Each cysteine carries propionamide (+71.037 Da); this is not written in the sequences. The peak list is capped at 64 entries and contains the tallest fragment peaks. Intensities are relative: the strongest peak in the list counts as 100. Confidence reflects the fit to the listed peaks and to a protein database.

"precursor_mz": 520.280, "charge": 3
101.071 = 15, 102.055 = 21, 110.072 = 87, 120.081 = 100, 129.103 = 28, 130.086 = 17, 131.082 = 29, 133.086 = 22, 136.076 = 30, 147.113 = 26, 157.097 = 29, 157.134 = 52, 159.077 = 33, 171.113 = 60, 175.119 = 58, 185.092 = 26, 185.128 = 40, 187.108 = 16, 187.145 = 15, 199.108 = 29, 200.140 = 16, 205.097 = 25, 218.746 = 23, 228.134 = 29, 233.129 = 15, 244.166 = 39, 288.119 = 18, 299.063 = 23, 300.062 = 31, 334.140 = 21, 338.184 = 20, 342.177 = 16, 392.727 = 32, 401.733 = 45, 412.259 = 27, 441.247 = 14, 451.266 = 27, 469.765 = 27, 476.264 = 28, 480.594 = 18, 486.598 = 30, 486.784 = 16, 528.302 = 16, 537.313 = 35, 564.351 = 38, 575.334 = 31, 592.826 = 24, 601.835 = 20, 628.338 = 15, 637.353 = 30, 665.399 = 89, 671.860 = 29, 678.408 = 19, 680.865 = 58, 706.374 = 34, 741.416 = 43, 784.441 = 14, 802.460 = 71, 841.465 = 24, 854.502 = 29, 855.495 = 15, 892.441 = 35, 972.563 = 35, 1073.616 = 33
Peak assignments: immonium E 102.055 | immonium H 110.072 | int. SA-CO 131.082 | immonium Y 136.076 | int. PS-CO 157.097 | int. SA 159.077 | a2+ 171.113 | y1+ 175.119 | int. PS 185.092 | b2+ 199.108 | int. SAE 288.119 | y2+ 338.184 | y6-H2O++ 392.727 | y6++ 401.733 | y3+ 451.266 | y13+++ 486.598 | y8++ 486.784 | y9-H2O++ 528.302 | y9++ 537.313 | y4+ 564.351 | y10-H2O++ 592.826 | y10++ 601.835 | y11-H2O++ 628.338 | y11++ 637.353 | y5+ 665.399 | y12-H2O++ 671.860 | y12++ 680.865 | y6-H2O+ 784.441 | y6+ 802.460 | y8+ 972.563 | y9+ 1073.616
Proposed sequence: TPSAETGLHTLLYR [highly likely, 95%]
Calculated monoisotopic mass: 1557.8151 Da
Intensity explained: 55%
Bond coverage: 12 of 13
Neutral mass: 1557.818 Da
Residues the ladder does not order: G7-L8
Likely also present: FGEMVMAVR/2 at m/z 520.26, with b2+ 205.097 | b3+ 334.140 | y4+ 476.264 | y5+ 575.334 | y6+ 706.374 | y8+ 892.441

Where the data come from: Digestion enzyme: trypsin. MS used: Q Exactive.